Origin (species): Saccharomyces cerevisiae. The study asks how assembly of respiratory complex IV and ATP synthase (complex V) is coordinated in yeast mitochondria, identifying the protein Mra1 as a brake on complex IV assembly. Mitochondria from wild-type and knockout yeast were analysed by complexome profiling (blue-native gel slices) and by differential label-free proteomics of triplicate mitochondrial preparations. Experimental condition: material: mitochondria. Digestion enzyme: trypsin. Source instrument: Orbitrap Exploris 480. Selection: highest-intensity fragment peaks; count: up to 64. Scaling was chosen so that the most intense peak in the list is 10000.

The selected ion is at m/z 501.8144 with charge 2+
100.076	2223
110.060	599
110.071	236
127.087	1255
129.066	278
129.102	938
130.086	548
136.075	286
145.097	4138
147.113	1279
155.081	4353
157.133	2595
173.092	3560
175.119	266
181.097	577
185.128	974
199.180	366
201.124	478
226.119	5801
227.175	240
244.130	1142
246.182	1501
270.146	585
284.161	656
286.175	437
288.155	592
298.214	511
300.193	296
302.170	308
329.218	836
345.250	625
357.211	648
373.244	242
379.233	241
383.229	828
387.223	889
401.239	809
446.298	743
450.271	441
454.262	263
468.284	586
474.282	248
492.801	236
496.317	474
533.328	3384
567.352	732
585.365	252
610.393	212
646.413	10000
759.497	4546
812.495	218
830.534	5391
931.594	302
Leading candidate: ATAIISTVVK (99%)
Mods: none
Molecular formula: C45H83N11O14
Calculated monoisotopic mass: 1001.6121 Da
Matched intensity: 84%
Bond coverage: 8 of 9
Protein: Carnitine O-acetyltransferase, mitochondrial (CAT2, P32796)
Position in protein: 180-189
Protein's organism: Saccharomyces cerevisiae
Residues whose order the peaks leave open: A1-T2
Marked peaks:
100.076	2223 [unknown]
110.060	599 [unknown]
110.071	236 [unknown]
127.087	1255 [unknown]
129.066	278 [unknown]
129.102	938 [y1-H2O]
130.086	548 [y1-NH3]
136.075	286 [unknown]
145.097	4138 [a2]
147.113	1279 [y1]
155.081	4353 [b2-H2O]
157.133	2595 [int(AI-CO)]
173.092	3560 [b2]
175.119	266 [unknown]
181.097	577 [unknown]
185.128	974 [int(AI)]
199.180	366 [int(II-CO)]
201.124	478 [int(IS)]
226.119	5801 [b3-H2O]
227.175	240 [int(II)]
244.130	1142 [b3]
246.182	1501 [y2]
270.146	585 [int(STV-H2O)]
284.161	656 [int(IST-H2O)]
286.175	437 [int(TAI)]
288.155	592 [int(STV)]
298.214	511 [int(AII)]
300.193	296 [int(TVV)]
302.170	308 [int(IST)]
329.218	836 [a4]
345.250	625 [y3]
357.211	648 [b4]
373.244	242 [unknown]
379.233	241 [unknown]
383.229	828 [unknown]
387.223	889 [int(STVV)]
401.239	809 [int(ISTV)]
446.298	743 [y4]
450.271	441 [unknown]
454.262	263 [unknown]
468.284	586 [unknown]
474.282	248 [unknown]
492.801	236 [unknown]
496.317	474 [unknown]
533.328	3384 [y5]
567.352	732 [unknown]
585.365	252 [unknown]
610.393	212 [unknown]
646.413	10000 [y6]
759.497	4546 [y7]
812.495	218 [unknown]
830.534	5391 [y8]
931.594	302 [unknown]